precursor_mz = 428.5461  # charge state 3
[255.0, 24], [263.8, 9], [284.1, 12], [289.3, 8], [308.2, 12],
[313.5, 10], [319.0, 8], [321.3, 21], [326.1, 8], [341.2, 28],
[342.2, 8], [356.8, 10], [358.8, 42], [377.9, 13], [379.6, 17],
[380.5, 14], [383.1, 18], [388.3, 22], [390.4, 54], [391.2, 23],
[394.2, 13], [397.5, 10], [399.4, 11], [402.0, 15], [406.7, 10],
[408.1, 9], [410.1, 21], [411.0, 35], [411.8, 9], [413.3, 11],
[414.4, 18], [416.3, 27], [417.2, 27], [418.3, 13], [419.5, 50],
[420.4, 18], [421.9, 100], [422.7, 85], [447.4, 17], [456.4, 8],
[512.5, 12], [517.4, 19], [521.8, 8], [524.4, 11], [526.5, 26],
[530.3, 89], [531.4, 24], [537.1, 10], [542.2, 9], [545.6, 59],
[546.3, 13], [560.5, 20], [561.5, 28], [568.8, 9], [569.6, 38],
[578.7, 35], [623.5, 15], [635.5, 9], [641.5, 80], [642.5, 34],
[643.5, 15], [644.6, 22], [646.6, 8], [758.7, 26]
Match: DREEIDEIHK
Conf.: firm, 99%
PTMs: none | Chemical formula: C53H86N16O21 | Monoisotopic mass: 1282.6153 Da | Error: +0.9 ppm | Cleavages seen: 6 of 9 | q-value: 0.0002 | Source protein: Sucrose synthase (SUS, D8S781) | Organism: Selaginella moellendorffii | Measured neutral mass: 1282.616 Da
Explained peaks:
mz,ion
289.3,y_7-H2O³⁺
321.3,y_5²⁺
377.9,y_6²⁺
390.4,y_9³⁺
397.5,y_3
526.5,y_4
530.3,b_4
531.4,b_4 isotope
569.6,b_9²⁺
641.5,y_5
642.5,y_5 isotope

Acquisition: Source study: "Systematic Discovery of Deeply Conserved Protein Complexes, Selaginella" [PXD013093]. Origin (species): Selaginella moellendorffii. Experimental condition: run type: fraction series; material: green tissue; extract: native protein extract, size exclusion chromatography; fraction: SEC fraction 03. The proteins underwent trypsin digestion. Analysis was carried out on Orbitrap Fusion Lumos. Fragment m/z values are accurate only to about 0.5.